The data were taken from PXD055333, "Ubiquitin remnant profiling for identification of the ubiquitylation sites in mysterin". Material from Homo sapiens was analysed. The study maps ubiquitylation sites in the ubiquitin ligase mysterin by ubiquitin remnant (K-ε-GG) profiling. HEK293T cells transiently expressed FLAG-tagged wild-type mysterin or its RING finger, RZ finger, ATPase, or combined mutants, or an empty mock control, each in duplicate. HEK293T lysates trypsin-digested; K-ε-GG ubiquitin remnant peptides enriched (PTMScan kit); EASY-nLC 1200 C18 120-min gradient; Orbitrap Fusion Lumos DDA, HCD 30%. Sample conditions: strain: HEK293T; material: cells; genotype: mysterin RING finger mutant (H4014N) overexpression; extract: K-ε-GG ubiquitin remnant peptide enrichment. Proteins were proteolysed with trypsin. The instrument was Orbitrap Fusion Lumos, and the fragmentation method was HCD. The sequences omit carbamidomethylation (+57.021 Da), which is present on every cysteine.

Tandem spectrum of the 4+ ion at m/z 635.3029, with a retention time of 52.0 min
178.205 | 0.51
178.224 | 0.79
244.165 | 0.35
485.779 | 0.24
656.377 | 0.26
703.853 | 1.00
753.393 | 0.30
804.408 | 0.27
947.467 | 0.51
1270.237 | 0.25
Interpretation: AK(+114.04)CDVDETVSSATLSEETEKPK
P(correct): 60%
Peak assignments:
mz,ion
244.165,y2 +PK
947.467,y8
703.853,y13²⁺
753.393,y14²⁺ +V